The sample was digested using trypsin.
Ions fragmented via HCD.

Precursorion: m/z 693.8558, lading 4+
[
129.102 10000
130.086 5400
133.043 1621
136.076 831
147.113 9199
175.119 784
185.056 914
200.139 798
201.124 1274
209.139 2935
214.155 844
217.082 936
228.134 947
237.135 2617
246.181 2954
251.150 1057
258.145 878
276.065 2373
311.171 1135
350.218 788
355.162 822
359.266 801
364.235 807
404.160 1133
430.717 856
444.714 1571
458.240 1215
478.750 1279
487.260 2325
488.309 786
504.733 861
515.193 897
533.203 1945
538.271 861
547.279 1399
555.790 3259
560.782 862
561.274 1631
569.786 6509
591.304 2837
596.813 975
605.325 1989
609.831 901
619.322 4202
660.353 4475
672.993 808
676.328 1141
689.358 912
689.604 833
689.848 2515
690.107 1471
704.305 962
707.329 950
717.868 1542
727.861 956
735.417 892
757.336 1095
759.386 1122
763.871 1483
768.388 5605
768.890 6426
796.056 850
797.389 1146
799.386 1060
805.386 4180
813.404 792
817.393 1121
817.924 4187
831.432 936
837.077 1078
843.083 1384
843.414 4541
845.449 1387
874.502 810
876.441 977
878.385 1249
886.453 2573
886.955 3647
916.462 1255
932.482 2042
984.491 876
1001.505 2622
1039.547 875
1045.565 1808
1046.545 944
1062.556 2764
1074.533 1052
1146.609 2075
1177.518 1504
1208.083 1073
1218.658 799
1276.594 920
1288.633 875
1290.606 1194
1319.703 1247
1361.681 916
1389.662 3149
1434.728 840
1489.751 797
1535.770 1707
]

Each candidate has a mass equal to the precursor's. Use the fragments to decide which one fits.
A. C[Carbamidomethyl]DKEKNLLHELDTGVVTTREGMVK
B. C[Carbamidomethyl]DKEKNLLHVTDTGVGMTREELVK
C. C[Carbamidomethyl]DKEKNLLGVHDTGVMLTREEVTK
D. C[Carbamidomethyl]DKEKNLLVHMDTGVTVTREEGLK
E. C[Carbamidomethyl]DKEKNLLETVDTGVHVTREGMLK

B, namely C[Carbamidomethyl]DKEKNLLHVTDTGVGMTREELVK.

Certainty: 99%
Fragment assignments:
y(1)-H2O: 129.102
y(1)-NH3: 130.086
a(1): 133.043
y(1): 147.113
int. NL-CO: 200.139
int. VT: 201.124
int. HV-CO: 209.139
int. TD: 217.082
int. NL: 228.134
int. HV: 237.135
y(2): 246.181
int. LH: 251.150
int. KE: 258.145
b(2): 276.065
int. LHV: 350.218
y(3): 359.266
int. LLH: 364.235
b(3): 404.160
b(7)++: 444.714
y(4): 488.309
b(4)-H2O: 515.193
b(4): 533.203
b(9)-H2O++: 560.782
b(9)-NH3++: 561.274
b(9)++: 569.786
y(16)+++: 591.304
y(11)++: 609.831
b(10)++: 619.322
y(12)++: 660.353
p-H2O++++: 689.358
p-NH3++++: 689.604
y(13)++: 717.868
b(6)-H2O: 757.336
y(14)-H2O++: 759.386
y(14)++: 768.388
y(14)++ isotope: 768.890
b(14)-H2O++: 797.389
b(21)+++: 805.386
y(15)++: 817.924
b(22)+++: 843.083
y(7): 874.502
y(16)++: 886.453
y(16)++ isotope: 886.955
b(8)-NH3: 984.491
b(8): 1001.505
y(9): 1062.556
y(11): 1218.658
y(12): 1319.703
y(13): 1434.728
y(14): 1535.770